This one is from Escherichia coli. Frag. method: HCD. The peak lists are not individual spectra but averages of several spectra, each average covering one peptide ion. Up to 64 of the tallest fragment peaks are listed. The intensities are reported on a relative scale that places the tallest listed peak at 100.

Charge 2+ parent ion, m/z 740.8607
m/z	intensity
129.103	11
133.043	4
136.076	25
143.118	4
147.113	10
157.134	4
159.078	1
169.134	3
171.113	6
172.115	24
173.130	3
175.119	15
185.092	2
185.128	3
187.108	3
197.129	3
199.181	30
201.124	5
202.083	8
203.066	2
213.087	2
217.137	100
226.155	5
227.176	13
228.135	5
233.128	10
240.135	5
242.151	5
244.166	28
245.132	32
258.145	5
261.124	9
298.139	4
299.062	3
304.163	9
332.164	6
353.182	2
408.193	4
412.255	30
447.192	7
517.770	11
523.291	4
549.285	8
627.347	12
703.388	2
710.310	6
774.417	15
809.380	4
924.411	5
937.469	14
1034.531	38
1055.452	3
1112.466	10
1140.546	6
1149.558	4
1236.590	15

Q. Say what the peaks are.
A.
* 147.113 = y1 +K
* 244.166 = y2 +P
* 412.255 = y4 +PA
* 627.347 = y6 +SQ
* 774.417 = y7 +F
* 1034.531 = y9 +PY
* 517.770 = y9^2
* 1149.558 = y10 +D
* 1236.590 = y11 +S
* 245.132 = b2 +ML
* 332.164 = b3 +S
* 447.192 = b4 +D
* 129.103 = y1-H2O
* 226.155 = y2-H2O
* 523.291 = y5-NH3
* 217.137 = a2
* 173.130 = internal-LS-CO
* 185.092 = internal-DP-CO
* 201.124 = internal-LS
* 203.066 = internal-SD
* 213.087 = internal-DP
* 233.128 = internal-PY-CO
* 261.124 = internal-PY
* 408.193 = internal-PYF
* 136.076 = Imm-Y

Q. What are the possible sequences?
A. MLSDPYFSQPAPK, probability 99%

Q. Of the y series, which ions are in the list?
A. y1, y2, y4, y6, y7, y9, y10 and y11.

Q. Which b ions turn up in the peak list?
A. b2, b3 and b4.

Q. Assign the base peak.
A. m/z 217.137 is labelled a2, which refers to the first 2 residues (ML), charge 1+, minus CO.

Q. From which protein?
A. Anhydro-N-acetylmuramic acid kinase (anmK, P77570), residues 227 to 239.